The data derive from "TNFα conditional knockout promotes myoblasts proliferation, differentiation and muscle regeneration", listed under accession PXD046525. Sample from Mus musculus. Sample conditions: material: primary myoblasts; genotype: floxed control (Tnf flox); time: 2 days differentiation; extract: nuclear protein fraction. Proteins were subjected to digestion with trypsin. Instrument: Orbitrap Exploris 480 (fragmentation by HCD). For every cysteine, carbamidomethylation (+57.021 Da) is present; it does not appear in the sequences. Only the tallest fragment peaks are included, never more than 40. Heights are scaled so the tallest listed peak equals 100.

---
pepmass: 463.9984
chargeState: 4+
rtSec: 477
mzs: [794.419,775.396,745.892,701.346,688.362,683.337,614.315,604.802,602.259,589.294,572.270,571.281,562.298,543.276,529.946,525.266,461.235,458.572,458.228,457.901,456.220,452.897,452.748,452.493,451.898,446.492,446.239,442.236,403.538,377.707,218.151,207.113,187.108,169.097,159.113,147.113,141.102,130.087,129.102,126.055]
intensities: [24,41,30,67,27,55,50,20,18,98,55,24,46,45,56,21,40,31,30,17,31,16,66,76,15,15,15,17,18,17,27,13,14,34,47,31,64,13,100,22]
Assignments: y1-H2O 129.102; a2 141.102; y15(3+) 529.946; y16(3+) 562.298; b2 169.097; y1 147.113; y14(2+) 745.892; y13-H2O(2+) 688.362; y15(2+) 794.419; y11(2+) 604.802; y11(3+) 403.538; y12(3+) 446.239; y1-NH3 130.087
Peptide candidates:
  APPPPGKPAAQNVHSEQK (probable, 90%)
Mods: none; Explained intensity: 33%; Precursor neutral mass: 1851.964 Da; Residues whose order the peaks leave open: A1-P2, P5-G6, P8-Q17